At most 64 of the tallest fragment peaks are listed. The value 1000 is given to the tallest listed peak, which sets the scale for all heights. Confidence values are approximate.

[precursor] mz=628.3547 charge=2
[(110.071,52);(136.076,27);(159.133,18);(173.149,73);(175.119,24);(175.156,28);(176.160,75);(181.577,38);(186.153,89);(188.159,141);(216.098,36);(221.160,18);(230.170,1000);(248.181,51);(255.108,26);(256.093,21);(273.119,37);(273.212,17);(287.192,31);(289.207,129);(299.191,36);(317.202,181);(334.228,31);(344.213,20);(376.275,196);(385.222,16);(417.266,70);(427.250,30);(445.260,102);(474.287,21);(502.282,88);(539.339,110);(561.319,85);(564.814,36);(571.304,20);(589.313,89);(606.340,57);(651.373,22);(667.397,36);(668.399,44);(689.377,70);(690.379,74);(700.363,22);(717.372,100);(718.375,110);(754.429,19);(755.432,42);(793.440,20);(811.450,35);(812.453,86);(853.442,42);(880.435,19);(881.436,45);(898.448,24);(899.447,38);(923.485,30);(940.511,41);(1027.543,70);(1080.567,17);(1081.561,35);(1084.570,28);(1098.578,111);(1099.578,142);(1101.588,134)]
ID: [TMT6plex]-SQGSYQK[TMT6plex] (70%); [TMT6plex]-SQGSQYK[TMT6plex] (25%)
The order of two neighbouring residues is in doubt.
Explained peaks, taking the likeliest candidate: 136.08 is Y immonium; 230.17 is cleaved tag; 255.11 is internal QGS-H2O; 273.12 is internal QGS; 289.21 is a1; 317.20 is b1; 376.28 is y1; 417.27 is a2; 427.25 is b2-H2O; 445.26 is b2; 474.29 is a3; 502.28 is b3; 561.32 is a4; 571.30 is b4-H2O; 589.31 is b4; 667.40 is y3; 754.43 is y4; 793.44 is y5-H2O; 811.45 is y5; 880.44 is b6

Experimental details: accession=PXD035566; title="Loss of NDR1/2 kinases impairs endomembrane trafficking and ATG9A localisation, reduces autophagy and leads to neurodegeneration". Source species: Mus musculus. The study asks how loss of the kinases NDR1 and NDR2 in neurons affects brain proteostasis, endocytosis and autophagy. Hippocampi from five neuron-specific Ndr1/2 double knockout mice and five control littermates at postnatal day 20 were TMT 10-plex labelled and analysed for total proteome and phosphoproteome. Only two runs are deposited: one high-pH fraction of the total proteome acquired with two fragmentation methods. Experimental condition: strain: C57BL/6J background; material: hippocampus; time: postnatal day 20; extract: total proteome (phospho-enrichment flow-through), high-pH reversed-phase fraction; tmt mix: 5 control and 5 Ndr1/2 double knockout hippocampi; fraction: high-pH fraction 4. Enzyme used for proteolysis: trypsin. Fragmentation was carried out by HCD, with Orbitrap Eclipse as the instrument.